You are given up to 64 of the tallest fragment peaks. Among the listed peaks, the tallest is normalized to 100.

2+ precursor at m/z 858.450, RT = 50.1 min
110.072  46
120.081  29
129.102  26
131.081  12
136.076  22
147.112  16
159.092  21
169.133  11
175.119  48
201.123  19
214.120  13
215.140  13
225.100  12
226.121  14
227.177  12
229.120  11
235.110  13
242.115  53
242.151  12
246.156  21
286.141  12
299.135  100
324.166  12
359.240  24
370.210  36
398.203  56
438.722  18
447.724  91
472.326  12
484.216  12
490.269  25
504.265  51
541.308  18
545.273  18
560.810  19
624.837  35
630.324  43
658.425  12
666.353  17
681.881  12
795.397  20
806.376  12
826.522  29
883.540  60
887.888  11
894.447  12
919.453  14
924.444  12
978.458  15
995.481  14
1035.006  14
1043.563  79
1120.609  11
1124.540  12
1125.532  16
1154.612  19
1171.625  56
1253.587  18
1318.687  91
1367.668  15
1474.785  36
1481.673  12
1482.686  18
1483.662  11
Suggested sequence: (+26)-SQGVFQC(cam)GPASVIAIR [0.85]
Modifications: an acetaldehyde adduct on the N-terminus and carbamidomethylation on C7
Theoretical neutral mass: 1714.8825 Da
Cleavages seen: 11 of 15
Source protein: Protein-glutamine gamma-glutamyltransferase E (TGM3, A6QP57)
Position in protein: 360-375
Residues whose order the peaks leave open: S1-Q2, P9-A10, S11-V12, A14-I15
Peak annotations: Imm-F at 120.081, y1 at 175.119, a2 at 214.120, internal GPA at 226.121, b2 at 242.115, b3 at 299.135, y3 at 359.240, a4 at 370.210, b4 at 398.203, y4 at 472.326, b5 at 545.273, y6 at 658.425, y8 at 826.522, y9 at 883.540, y10 at 1043.563, y11-NH3 at 1154.612, y11 at 1171.625, y12 at 1318.687, y14 at 1474.785

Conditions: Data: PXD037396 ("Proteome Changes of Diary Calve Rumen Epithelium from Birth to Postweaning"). The sample was obtained from Bos taurus. Recorded for this sample: strain: Holstein; material: rumen epithelium. Cleaved with trypsin. Which instrument and fragmentation? Q Exactive HF and HCD.